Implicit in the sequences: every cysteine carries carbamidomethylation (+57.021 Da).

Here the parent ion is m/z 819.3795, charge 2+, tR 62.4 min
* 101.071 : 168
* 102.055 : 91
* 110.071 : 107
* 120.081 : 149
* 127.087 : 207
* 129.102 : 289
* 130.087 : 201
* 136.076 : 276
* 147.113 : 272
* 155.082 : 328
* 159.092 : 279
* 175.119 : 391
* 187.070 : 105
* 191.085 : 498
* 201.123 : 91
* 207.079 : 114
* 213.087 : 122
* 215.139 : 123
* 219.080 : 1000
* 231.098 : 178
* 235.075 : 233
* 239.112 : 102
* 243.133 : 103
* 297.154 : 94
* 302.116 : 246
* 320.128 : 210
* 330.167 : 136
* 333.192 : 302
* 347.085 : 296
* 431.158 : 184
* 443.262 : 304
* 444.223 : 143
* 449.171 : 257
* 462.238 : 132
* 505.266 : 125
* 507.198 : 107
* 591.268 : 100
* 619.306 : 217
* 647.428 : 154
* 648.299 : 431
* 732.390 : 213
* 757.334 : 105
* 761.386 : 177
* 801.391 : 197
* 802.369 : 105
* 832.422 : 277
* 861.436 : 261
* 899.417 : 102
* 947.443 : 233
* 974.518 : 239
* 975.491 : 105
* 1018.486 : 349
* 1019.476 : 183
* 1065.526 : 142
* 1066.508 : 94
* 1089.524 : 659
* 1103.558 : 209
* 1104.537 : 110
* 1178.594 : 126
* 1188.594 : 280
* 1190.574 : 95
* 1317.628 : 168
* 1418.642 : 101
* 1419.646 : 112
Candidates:
  M(+15.99)SGGWELELNGTEAK (99%)
Molecular formula: C69H108N18O26S
Calculated monoisotopic mass: 1636.7403 Da
Share of listed intensity explained: 22%
Protein's organism: Homo sapiens
Order not fixed by the main ion series: M1-S2, G3-W5, G11-A14
Matched peaks: 102.055 = Imm-E, 129.102 = y(1)-H2O, 130.087 = y(1)-NH3, 147.113 = y(1), 159.092 = Imm-W, 201.123 = y(2)-NH3, 207.079 = a(2), 235.075 = b(2), 330.167 = y(3)-NH3, 505.266 = y(5), 619.306 = y(6), 732.390 = y(7), 861.436 = y(8), 974.518 = y(9), 1103.558 = y(10)
Probably co-isolated: M(+15.99)ATEVAADALGEEWK (2+, m/z 818.88): 219.080 = b(2), 320.128 = b(3), 333.192 = y(2), 449.171 = b(4), 462.238 = y(3), 648.299 = y(5), 761.386 = y(6), 832.422 = y(7), 947.443 = y(8), 1018.486 = y(9), 1089.524 = y(10), 1188.594 = y(11), 1317.628 = y(12)

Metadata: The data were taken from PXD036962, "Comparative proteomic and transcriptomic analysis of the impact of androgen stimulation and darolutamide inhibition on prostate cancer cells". The specimen is from Homo sapiens. The sample: strain: VCaP; material: prostate cancer cell line. The digest was prepared with trypsin. Fragmentation was carried out by HCD, with Q Exactive Plus as the instrument.